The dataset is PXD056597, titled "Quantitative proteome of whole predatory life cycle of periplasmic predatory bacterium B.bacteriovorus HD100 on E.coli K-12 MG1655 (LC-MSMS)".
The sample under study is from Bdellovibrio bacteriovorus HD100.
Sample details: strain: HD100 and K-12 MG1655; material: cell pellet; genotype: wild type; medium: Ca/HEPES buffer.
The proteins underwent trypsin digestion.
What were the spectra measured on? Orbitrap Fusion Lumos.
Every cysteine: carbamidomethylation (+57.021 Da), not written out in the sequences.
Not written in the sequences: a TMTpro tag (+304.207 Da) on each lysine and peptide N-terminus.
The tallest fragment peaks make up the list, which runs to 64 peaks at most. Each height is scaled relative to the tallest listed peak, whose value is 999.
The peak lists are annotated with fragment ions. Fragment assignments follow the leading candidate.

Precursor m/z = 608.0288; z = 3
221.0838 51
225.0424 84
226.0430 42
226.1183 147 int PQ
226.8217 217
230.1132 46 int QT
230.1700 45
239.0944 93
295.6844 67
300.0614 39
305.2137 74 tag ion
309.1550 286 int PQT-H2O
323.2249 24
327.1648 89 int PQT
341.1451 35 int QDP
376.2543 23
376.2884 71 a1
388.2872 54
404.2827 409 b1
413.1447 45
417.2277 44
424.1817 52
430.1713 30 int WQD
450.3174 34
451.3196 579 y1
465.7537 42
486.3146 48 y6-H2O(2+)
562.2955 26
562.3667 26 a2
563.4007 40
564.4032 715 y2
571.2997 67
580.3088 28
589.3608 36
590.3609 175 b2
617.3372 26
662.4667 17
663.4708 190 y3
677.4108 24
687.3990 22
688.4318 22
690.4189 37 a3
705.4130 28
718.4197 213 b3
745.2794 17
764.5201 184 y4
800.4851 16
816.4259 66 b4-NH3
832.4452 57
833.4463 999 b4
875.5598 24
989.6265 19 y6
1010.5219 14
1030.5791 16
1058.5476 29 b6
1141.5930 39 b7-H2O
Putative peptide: VWQDPQTVLK
Confidence: near certain
Lower-ranked matches: nothing close
Formula: C72[13C]14H138N16[15N]4O22
Calculated monoisotopic mass: 1821.0646 Da
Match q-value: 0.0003
Protein: Poly A polymerase (Bd1820, Q6MM27)
Protein positions: 288-297
Taxon: Bdellovibrio bacteriovorus
Neutral mass: 1821.065 Da
Residues whose order the peaks leave open: P5-Q6